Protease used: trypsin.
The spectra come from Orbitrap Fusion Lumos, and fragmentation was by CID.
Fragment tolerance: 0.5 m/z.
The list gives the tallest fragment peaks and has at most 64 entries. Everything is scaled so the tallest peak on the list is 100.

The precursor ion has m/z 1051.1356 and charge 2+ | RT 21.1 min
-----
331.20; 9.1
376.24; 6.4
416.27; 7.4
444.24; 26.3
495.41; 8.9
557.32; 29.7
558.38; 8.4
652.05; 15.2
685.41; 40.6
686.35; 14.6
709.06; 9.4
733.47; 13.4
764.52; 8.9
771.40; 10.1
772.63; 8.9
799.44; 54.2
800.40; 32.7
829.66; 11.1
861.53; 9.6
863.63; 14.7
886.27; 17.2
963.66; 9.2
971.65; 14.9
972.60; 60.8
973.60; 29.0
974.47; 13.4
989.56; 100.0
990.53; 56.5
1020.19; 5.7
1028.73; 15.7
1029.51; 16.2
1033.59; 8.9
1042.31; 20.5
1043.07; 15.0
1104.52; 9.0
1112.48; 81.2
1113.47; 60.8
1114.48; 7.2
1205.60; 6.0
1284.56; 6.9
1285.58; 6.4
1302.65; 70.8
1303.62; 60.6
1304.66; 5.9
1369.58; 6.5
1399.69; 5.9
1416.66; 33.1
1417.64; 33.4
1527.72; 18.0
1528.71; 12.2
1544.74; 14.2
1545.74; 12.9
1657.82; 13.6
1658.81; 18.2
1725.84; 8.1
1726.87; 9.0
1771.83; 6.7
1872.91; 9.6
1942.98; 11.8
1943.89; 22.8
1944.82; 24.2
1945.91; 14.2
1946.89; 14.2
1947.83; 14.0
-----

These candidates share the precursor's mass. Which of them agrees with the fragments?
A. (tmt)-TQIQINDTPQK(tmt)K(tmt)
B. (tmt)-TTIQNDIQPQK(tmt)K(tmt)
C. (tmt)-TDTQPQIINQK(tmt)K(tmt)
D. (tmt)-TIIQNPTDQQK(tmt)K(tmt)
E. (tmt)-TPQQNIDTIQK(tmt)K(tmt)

D, that is, (tmt)-TIIQNPTDQQK(tmt)K(tmt).

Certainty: 0.99
Matched peaks: {"b1": 331.20, "y1": 376.24, "a2": 416.27, "b2": 444.24, "b3": 557.32, "b3 iso1": 558.38, "y7 2+": 652.05, "b4": 685.41, "b4 iso1": 686.35, "y8 2+": 709.06, "y2": 733.47, "a5": 771.40, "b5": 799.44, "b5 iso1": 800.40, "y10 2+": 829.66, "y3": 861.53, "b11 2+": 863.63, "y11 2+": 886.27, "y4-H2O": 971.65, "y4-NH3": 972.60, "y4-NH3 iso1": 973.60, "y4": 989.56, "y4 iso1": 990.53, "parent-H2O 2+": 1042.31, "y5": 1104.52, "b8": 1112.48, "b8 iso1": 1113.47, "y6": 1205.60, "y7-H2O": 1284.56, "y7-H2O iso1": 1285.58, "y7": 1302.65, "y7 iso1": 1303.62, "y8-NH3": 1399.69, "y8": 1416.66, "y8 iso1": 1417.64, "y9-NH3": 1527.72, "y9-NH3 iso1": 1528.71, "y9": 1544.74, "y9 iso1": 1545.74, "y10": 1657.82, "b11": 1725.84, "b11 iso1": 1726.87}